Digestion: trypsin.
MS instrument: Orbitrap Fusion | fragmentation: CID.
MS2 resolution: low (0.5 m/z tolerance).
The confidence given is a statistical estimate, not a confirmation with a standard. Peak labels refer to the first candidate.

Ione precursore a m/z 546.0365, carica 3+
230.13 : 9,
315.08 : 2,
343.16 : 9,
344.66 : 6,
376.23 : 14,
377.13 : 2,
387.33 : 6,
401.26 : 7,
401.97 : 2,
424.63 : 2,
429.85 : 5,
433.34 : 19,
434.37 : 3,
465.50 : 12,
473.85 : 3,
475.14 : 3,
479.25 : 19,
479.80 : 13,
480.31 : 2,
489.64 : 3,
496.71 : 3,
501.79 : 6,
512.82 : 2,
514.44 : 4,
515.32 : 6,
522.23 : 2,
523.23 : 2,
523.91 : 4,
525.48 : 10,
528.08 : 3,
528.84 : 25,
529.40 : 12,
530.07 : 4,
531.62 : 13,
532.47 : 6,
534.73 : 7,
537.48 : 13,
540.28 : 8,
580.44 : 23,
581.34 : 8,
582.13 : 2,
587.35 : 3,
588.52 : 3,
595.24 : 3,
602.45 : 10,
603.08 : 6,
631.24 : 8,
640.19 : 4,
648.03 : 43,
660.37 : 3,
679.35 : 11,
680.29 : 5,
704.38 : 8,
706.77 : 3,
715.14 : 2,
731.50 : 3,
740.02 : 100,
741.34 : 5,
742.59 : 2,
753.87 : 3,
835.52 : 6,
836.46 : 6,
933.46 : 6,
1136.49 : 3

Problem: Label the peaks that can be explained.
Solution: {"y1": 376.23, "y2": 433.34, "y3": 580.44, "y4": 679.35, "y6": 835.52, "y8^2": 525.48, "b1": 587.35, "b4^2": 429.85, "b5^2": 479.25, "b6^2": 528.84, "b7^2": 602.45, "y1 iso1": 377.13, "y2 iso1": 434.37, "y3 iso1": 581.34, "y4 iso1": 680.29}

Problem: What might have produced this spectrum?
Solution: (tmt)-K(tmt)TIGVVFGK(tmt)
Match confidence: 99%

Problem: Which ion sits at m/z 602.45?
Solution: Peak m/z 602.45 -> b7^2: the first 7 residues (KTIGVVF), charge 2+.

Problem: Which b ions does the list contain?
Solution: b1, b4, b5, b6 and b7.